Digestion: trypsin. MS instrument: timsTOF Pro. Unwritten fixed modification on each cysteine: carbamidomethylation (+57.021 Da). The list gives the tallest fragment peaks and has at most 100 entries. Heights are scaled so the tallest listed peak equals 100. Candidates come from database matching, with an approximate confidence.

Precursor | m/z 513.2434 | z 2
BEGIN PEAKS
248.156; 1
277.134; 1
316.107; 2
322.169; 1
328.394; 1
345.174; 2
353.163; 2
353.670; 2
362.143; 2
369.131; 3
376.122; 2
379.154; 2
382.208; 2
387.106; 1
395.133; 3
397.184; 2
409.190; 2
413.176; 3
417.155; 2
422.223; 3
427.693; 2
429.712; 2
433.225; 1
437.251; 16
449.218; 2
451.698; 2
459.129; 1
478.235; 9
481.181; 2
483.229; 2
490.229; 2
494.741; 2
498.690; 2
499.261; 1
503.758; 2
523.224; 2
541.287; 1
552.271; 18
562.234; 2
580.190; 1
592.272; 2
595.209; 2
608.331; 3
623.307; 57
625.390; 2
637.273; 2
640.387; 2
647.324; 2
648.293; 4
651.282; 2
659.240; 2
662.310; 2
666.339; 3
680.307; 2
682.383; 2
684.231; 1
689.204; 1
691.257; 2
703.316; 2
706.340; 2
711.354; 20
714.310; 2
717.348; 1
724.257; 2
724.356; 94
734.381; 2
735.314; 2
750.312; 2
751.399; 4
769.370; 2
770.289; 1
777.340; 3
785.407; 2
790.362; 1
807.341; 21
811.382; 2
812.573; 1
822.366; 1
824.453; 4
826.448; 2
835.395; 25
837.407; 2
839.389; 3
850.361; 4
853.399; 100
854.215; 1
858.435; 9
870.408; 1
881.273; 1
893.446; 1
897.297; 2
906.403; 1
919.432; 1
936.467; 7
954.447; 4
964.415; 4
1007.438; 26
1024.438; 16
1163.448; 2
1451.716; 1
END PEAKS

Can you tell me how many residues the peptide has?
It contains 9 residues.

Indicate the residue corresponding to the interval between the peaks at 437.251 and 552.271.
Subtraction gives 115.020, which matches the residue mass of aspartate (D) (115.027).

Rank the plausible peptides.
ATETADYVR
Conf.: high, 99%

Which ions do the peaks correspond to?
y3 at 437.251 | y4 at 552.271 | y5 at 623.307 | y6 at 724.356 | y7 at 853.399 | y8 at 954.447 | y6-18 at 706.340 | y6-18^2 at 353.670 | y7-18 at 835.395 | int. ETAD at 417.155